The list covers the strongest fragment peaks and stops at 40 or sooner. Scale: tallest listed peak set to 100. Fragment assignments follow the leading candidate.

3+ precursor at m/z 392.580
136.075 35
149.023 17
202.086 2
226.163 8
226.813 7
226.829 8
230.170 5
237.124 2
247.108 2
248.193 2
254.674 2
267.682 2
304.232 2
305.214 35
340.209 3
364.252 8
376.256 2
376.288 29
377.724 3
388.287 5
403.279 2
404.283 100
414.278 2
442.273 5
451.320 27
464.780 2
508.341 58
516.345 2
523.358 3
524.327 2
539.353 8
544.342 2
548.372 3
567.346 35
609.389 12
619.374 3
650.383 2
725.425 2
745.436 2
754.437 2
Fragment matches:
451.320,y1
226.163,y1²⁺
508.341,y2
254.674,y2²⁺
609.389,y3
567.346,b5
725.425,b7
650.383,b6-H2O
539.353,a5
305.214,tag ion
Best hit: [Acetyl]-ILGLQTGK[TMTpro]
Chance of being right: 60%
Measured neutral mass: 1174.718 Da

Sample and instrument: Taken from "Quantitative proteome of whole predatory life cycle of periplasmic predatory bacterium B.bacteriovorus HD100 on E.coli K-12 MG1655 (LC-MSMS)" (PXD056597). Taxon: Bdellovibrio bacteriovorus HD100. The peptides come from proteins digested with trypsin. Data were collected on Orbitrap Fusion Lumos.